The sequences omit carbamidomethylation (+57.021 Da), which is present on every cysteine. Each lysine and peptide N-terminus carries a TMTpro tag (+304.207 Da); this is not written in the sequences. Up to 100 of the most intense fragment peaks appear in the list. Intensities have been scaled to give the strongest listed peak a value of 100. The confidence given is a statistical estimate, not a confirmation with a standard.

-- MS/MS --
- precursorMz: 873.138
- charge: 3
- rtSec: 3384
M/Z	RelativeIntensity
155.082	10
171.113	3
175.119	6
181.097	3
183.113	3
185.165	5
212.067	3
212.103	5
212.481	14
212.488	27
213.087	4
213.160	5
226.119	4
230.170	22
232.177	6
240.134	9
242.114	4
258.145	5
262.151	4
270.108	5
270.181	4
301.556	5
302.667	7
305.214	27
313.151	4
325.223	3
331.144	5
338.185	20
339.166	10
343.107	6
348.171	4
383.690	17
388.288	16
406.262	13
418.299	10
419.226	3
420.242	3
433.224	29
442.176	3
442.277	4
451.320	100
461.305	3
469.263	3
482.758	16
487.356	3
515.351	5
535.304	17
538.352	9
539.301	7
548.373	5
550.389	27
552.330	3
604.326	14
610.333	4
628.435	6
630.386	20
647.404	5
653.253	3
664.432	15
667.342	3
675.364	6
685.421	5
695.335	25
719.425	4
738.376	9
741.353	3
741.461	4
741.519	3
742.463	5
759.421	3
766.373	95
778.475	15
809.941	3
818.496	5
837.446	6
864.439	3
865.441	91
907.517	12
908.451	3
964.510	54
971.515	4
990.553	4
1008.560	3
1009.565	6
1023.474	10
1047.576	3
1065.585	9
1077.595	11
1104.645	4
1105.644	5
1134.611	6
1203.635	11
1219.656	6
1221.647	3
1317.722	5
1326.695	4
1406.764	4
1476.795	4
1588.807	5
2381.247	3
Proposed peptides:
1) TECAVVLGSLAM[Oxidation]GTENNVK, probability 90%
Formula: C98[13C]14H191N25[15N]4O37S2
Matched intensity: 57%
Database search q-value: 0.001
Order taken from the database: L10-M12
Assignments: 451.320 [y1] | 550.389 [y2] | 664.432 [y3] | 778.475 [y4] | 907.517 [y5] | 1008.560 [y6] | 1065.585 [y7] | 406.262 [b1] | 535.304 [b2] | 695.335 [b3] | 766.373 [b4] | 865.441 [b5] | 964.510 [b6] | 1077.595 [b7] | 1134.611 [b8] | 1221.647 [b9] | 647.404 [y3-NH3] | 990.553 [y6-H2O] | 1047.576 [y7-H2O] | 1219.656 [y9-CH4SO] | 1476.795 [y12-CH4SO] | 1203.635 [b9-H2O] | 667.342 [a3] | 738.376 [a4] | 837.446 [a5] | 171.113 [int AV] | 185.165 [int VL-CO] | 213.160 [int VL] | 240.134 [int LGS-H2O] | 258.145 [int LGS] | 270.181 [int AVV] | 331.144 [int CAV] | 305.214 [cleaved tag]

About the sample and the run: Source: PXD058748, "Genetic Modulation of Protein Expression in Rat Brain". Origin (species): Rattus norvegicus. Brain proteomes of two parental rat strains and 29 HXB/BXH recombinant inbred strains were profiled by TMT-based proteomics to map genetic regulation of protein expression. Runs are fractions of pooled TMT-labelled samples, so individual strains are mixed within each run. The proteins underwent trypsin digestion. These are HCD spectra acquired on Orbitrap Fusion.